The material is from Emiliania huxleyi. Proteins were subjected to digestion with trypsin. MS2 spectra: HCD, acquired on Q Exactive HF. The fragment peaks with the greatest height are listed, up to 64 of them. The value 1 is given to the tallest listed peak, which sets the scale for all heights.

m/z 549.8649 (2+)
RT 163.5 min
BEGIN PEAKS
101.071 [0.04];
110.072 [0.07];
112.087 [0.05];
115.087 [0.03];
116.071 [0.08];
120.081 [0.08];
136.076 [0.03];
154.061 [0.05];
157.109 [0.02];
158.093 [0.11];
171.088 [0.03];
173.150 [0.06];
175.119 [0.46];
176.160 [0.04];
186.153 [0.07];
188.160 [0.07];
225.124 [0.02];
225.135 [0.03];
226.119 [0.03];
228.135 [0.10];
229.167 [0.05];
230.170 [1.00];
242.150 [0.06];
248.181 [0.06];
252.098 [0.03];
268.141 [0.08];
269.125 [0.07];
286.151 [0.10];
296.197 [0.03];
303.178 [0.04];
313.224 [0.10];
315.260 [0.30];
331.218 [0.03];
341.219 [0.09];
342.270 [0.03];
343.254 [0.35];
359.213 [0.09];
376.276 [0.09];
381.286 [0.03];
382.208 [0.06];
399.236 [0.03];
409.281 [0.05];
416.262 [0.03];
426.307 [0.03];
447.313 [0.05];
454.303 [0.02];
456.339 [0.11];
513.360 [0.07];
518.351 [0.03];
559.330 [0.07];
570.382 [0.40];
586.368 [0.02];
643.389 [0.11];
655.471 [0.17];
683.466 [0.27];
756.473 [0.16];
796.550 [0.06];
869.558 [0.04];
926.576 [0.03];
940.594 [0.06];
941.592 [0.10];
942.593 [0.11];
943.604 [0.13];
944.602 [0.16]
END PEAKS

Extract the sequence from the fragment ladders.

The precursor is at m/z 549.8649, its charge is 2+, and its neutral mass is 1097.715 Da.

Here is the y series, read from the C-terminus and starting from water plus a proton (19.018):
y1 175.119: +156.101 = R
y2 303.178: +128.059 = Q
y3 416.262: +113.084 = L/I
y5 586.368: +170.106 = a gap that may be A + V, or G + L/I (this step gives no order)
y6 643.389: +57.021 = G
y7 756.473: +113.084 = L/I
From the last y ion to the whole peptide (MH+): 342.25 = L/I with the terminal +229.16

b-ion series, N-terminus onward, starting at 1.007 (a proton):
b1 343.254: +342.247 = L/I with the terminal +229.16
b2 456.339: +113.085 = L/I
b3 513.360: +57.021 = G
b4 570.382: +57.022 = G
b5 683.466: +113.084 = L/I
b6 796.550: +113.084 = L/I
The whole peptide (MH+ - H2O) lies 284.16 above the last b ion, matching a gap that may be Q + R (this step gives no order)

Assigned peptide [TMT6plex]-ILGGLLQR, theoretical mass 1097.712 Da. The steps do not tell L from I, so the letters chosen there are not shown by the ladders.

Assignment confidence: almost certain
Peak labels: imm(Q) at 101.071; imm(R-NH3) at 112.087; y1-H2O at 157.109; y1-NH3 at 158.093; y1 at 175.119; int(LGG) at 228.135; tag ion at 230.170; int(LQ) at 242.150; y2-NH3 at 286.151; y2 at 303.178; a1 at 315.260; int(LGGL) at 341.219; b1 at 343.254; y3-NH3 at 399.236; y3 at 416.262; b2 at 456.339; b3 at 513.360; b4 at 570.382; y5 at 586.368; y6 at 643.389; a5 at 655.471; b5 at 683.466; y7 at 756.473; b6 at 796.550